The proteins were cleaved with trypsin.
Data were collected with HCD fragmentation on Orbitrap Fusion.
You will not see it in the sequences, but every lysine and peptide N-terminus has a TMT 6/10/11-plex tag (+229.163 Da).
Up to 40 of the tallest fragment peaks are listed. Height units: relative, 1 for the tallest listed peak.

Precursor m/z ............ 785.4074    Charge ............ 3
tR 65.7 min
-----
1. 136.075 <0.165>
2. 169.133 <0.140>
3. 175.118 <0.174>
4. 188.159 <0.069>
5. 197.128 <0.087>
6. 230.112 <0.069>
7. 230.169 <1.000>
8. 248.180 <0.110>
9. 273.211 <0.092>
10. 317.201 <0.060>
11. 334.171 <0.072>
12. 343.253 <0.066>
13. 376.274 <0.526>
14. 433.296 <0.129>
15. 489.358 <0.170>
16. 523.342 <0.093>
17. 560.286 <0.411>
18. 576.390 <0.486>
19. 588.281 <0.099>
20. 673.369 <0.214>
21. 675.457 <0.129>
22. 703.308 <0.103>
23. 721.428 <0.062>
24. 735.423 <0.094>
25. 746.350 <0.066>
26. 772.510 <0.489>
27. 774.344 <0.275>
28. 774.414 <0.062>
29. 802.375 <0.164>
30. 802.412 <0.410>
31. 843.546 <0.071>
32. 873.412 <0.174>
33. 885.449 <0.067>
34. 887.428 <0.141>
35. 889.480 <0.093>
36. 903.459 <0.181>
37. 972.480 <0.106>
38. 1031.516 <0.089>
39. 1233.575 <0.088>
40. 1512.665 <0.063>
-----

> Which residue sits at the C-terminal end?
The residue is lysine (K).

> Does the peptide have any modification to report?
No modification to report.

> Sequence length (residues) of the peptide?
17 residues in total.

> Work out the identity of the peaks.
{"y1+": 376.274, "y2+": 489.358, "y3+": 576.390, "y4+": 675.457, "y5+": 772.510, "y6+": 843.546, "b1+": 317.201, "b3+": 560.286, "b4+": 673.369, "b5+": 802.412, "b6+": 903.459, "b7+": 1031.516, "b9+": 1233.575, "b6-H2O+": 885.449, "a5+": 774.414, "internal PV-CO": 169.133, "internal PV": 197.128, "internal TQ": 230.112, "Imm-Y": 136.075, "intact tag": 230.169}

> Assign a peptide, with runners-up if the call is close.
SQDLETQSDYDAPVSLK, 0.99

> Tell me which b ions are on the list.
b1, b3, b4, b5, b6, b7 and b9.

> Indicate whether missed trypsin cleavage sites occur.
There are none.

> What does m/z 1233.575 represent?
The peak at m/z 1233.575 is the ion b9+, which here means the first 9 residues (SQDLETQSD), charge 1+.

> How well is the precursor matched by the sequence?
Referenced to the computed m/z of 785.4091, the error is -2.2 ppm.